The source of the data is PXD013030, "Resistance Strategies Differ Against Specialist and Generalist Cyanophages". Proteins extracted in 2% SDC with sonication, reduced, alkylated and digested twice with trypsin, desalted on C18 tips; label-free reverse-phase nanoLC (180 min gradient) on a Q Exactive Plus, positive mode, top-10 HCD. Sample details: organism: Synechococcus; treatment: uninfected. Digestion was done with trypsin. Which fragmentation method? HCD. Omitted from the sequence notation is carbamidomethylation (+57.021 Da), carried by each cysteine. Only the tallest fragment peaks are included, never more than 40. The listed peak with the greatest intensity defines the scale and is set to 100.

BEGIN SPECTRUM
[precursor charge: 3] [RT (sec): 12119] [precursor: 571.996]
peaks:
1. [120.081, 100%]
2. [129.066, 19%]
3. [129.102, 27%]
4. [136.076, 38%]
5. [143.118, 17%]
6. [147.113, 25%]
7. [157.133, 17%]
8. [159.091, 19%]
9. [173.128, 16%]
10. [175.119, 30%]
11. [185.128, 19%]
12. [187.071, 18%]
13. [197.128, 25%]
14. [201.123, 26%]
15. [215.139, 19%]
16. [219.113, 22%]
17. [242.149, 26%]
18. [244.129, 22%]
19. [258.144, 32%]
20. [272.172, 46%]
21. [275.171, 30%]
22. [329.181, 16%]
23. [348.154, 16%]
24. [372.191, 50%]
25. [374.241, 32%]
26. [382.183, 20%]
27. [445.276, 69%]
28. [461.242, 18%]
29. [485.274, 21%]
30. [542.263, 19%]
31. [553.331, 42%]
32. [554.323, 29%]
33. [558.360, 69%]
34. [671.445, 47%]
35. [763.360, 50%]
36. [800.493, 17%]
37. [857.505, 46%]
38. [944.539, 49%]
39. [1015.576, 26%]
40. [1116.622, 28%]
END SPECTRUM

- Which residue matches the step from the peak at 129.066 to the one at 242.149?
  The two peaks differ by 113.083; this matches leucine or isoleucine (L/I), residue mass 113.084.

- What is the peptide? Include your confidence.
  GALSGVITASGELLAVQK (confident, 99%)

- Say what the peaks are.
  147.113 → y1
275.171 → y2
374.241 → y3
445.276 → y4
558.360 → y5
671.445 → y6
800.493 → y7
857.505 → y8
944.539 → y9
1015.576 → y10
1116.622 → y11
129.066 → b2
242.149 → b3
329.181 → b4
485.274 → b6
129.102 → y1-18
258.144 → y2-17
157.133 → AL-28 internal
173.128 → LS-28 internal
185.128 → AL internal
187.071 → GE internal
197.128 → IT-18 internal
201.123 → LS internal
215.139 → IT internal
244.129 → SGV internal

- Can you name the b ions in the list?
  b2, b3, b4 and b6.

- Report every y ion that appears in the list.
  y1, y2, y3, y4, y5, y6, y7, y8, y9, y10 and y11.